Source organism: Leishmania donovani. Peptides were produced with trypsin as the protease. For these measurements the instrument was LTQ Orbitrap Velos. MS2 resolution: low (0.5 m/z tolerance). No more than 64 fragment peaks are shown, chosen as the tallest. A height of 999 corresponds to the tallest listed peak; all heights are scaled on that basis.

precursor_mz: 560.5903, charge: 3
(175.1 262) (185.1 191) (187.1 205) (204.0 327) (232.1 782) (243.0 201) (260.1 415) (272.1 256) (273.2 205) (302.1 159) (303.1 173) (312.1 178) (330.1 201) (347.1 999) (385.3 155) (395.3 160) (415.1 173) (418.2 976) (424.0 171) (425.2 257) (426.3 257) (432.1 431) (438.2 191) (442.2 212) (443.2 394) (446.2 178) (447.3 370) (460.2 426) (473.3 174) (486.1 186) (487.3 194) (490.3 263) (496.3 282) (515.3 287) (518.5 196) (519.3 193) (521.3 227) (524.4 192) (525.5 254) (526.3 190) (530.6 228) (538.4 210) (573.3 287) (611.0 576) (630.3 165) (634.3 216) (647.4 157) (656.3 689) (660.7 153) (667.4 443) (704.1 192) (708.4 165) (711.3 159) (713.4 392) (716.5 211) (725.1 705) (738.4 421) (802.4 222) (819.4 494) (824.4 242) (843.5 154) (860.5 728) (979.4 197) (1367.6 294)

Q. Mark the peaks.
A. 175.1 y1, 418.2 y3, 656.3 y5, 819.4 y6, 979.4 y7, 490.3 y7^2+, 611.0 y10^2+, 667.4 y11^2+, 347.1 b3, 460.2 b4, 630.3 b6, 802.4 y6-NH3, 442.2 b4-H2O, 204.0 a2, 232.1 b2 or y2, 725.1 y12^2+ or b12^2+

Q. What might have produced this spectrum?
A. C[Carbamidomethyl]ADLVAAC[Carbamidomethyl]YTHWGR (confidence 0.99)